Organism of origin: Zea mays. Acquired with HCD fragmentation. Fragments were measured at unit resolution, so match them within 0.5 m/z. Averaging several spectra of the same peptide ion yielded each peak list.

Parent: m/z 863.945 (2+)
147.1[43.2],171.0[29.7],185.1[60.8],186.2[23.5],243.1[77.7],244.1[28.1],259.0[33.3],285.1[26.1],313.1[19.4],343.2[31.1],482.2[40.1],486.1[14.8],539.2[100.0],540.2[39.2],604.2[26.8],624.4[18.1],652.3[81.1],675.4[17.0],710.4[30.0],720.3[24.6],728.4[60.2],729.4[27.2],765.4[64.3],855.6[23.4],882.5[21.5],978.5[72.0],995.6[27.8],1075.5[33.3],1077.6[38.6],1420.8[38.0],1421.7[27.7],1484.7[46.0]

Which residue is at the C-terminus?
The residue is lysine (K).

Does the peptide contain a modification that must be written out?
Yes. Present: oxidation on M5.

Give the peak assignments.
mz,ion
147.1,y1 +K
482.2,y4 +GYD
539.2,y5 +G
652.3,y6 +L
765.4,y7 +I
978.5,y9 +NV
1077.6,y10 +V
1484.7,y13 +PYM[Oxidation]
243.1,b2 +KN
1075.5,b9
486.1,b4-17
540.2,y5 M+1

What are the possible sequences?
KNPYM[Oxidation]VNVILGGYDK [99%]

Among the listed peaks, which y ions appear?
y1, y4, y5, y6, y7, y9, y10 and y13.

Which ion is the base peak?
Ion: y5. m/z: 539.2. Corresponds to the last 5 residues (GGYDK), charge 1+.

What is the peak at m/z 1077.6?
m/z 1077.6 corresponds to y10, i.e. the last 10 residues (VNVILGGYDK), charge 1+.

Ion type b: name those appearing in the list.
b2 and b9.